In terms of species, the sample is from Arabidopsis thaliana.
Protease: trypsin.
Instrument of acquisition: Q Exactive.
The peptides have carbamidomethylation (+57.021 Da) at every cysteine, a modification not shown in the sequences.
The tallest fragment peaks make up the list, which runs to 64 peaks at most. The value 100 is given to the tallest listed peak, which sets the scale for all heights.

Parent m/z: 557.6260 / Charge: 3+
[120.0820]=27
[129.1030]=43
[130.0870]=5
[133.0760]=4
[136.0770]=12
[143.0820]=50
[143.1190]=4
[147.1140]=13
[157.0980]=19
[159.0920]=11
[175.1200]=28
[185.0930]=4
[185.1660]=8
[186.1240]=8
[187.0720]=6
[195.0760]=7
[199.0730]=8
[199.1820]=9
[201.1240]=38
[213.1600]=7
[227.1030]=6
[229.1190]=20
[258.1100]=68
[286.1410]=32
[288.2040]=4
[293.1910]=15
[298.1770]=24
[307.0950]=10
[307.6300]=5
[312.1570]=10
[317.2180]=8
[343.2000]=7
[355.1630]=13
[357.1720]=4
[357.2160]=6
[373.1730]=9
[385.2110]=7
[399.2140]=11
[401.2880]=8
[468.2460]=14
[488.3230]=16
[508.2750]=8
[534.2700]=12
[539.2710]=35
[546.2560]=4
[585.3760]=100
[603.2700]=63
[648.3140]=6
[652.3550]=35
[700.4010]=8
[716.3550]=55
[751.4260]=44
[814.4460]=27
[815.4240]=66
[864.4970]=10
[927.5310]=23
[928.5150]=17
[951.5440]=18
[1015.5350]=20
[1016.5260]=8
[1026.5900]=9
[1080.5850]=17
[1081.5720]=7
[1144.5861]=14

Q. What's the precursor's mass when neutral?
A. The calculation (m/z − 1.00728) × 3 returns 1669.856 Da.

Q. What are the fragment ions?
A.
| m/z | ion |
|---|---|
| 143.08 | b2 |
| 175.12 | y1 |
| 258.11 | b3 |
| 286.14 | internal-DLG |
| 373.17 | internal-GVES |
| 385.21 | internal-DLGV |
| 399.21 | y3 |
| 508.28 | y9++ |
| 539.27 | y5-CH4SO |
| 603.27 | y5 |
| 652.36 | y6-CH4SO |
| 716.36 | y6 |
| 751.43 | y7-CH4SO |
| 815.42 | y7 |
| 928.52 | y8 |
| 951.54 | y9-CH4SO |
| 1015.54 | y9 |
| 1080.59 | y10-CH4SO |
| 1144.59 | y10 |

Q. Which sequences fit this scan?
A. AADLGVESIVIGM[+15.9949]SHR
How sure: 99%
Also possible: nothing close

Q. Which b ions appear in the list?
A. b2 and b3.

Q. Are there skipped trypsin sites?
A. No.

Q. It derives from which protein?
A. 2-oxoglutarate dehydrogenase, mitochondrial (At3g55410, F4IWV2), residues 282 to 297; it is shared, with other genes numbering 2.